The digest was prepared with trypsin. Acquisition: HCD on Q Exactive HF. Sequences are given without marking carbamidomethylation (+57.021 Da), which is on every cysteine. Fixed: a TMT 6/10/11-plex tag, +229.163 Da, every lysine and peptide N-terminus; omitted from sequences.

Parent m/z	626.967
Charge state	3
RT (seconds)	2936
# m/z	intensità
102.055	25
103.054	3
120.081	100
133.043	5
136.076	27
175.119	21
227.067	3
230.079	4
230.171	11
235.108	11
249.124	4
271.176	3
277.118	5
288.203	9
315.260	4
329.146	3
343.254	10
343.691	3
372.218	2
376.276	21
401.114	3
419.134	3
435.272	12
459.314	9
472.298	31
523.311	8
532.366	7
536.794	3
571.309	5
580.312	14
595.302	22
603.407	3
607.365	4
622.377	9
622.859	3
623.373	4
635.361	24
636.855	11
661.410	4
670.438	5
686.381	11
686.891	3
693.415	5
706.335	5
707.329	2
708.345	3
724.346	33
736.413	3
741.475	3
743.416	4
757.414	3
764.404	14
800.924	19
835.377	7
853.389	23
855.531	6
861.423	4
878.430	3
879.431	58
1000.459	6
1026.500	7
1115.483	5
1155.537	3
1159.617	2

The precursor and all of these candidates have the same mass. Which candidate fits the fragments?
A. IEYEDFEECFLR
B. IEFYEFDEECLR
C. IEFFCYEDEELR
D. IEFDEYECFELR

It's A: IEYEDFEECFLR. Matched b and y fragment ions: 15 for A, 4 for B, 4 for C and 8 for D.

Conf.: 0.99
Labelled peaks: imm F 120.081, b5 879.431, y5 724.346, b2 472.298, imm Y 136.076, imm E 102.055, b3 635.361, y6 853.389, y4 595.302, y1 175.119, b4 764.404, y3 435.272, whole tag 230.171, b1 343.254, y2 288.203, y6-H2O 835.377, b6 1026.500, y7 1000.459, imm C(cam) 133.043, y5-H2O 706.335, internal FE 277.118, y8 1115.483, a1 315.260, a3 607.365, b5-H2O 861.423, internal FE-CO 249.124, a4 736.413, b7 1155.537, y2-NH3 271.176